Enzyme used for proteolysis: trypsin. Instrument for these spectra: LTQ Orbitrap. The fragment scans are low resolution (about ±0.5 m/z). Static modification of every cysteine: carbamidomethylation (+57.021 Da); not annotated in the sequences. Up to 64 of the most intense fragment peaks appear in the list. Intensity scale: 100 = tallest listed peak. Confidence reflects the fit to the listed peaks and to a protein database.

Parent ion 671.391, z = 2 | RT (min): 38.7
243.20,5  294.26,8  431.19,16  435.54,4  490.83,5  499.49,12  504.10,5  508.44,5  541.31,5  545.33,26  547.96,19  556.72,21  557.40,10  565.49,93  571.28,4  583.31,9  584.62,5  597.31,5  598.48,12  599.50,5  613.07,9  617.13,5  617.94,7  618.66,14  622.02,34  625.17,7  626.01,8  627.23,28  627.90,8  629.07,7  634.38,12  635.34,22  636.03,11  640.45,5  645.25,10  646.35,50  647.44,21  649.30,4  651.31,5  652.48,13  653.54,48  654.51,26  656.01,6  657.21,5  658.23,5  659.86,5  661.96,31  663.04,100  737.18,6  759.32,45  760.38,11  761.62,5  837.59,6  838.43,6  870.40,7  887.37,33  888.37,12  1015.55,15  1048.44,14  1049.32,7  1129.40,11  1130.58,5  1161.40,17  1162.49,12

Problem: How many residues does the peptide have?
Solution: 11 amino acid residues.

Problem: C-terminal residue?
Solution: Arginine, i.e. R.

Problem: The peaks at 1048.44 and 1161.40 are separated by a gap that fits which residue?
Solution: Between the peaks lies a gap of 112.96, matching leucine or isoleucine (L/I), for which the residue mass is 113.08.

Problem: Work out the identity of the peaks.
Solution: y2 at 294.26, y3 at 431.19, y4 at 545.33, y5 at 646.35, y6 at 759.32, y7 at 887.37, y8 at 1015.55, y8^2 at 508.44, y9 at 1129.40, y9^2 at 565.49, y10^2 at 622.02, b5 at 583.31, b9 at 1048.44, b10 at 1161.40, y7-NH3 at 870.40, precursor-H2O^2 at 661.96, y5 isotope at 647.44, y6 isotope at 760.38, y7 isotope at 888.37, b9 isotope at 1049.32, y9 isotope at 1130.58, b10 isotope at 1162.49

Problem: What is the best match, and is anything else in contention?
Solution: VLNQQLTNHIR(+6.02)
Match confidence: 0.99
Alternative assignments: none

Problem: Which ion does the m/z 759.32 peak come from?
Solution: m/z 759.32, ion y6, the last 6 residues (LTNHIR), charge 1+.

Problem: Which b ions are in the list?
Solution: b5, b9 and b10.

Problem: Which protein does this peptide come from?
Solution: Dynamin-1 (Dnm1, P39053), residues 280 to 290; it is shared, with other genes numbering 1.

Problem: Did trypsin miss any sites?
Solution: Count: 0.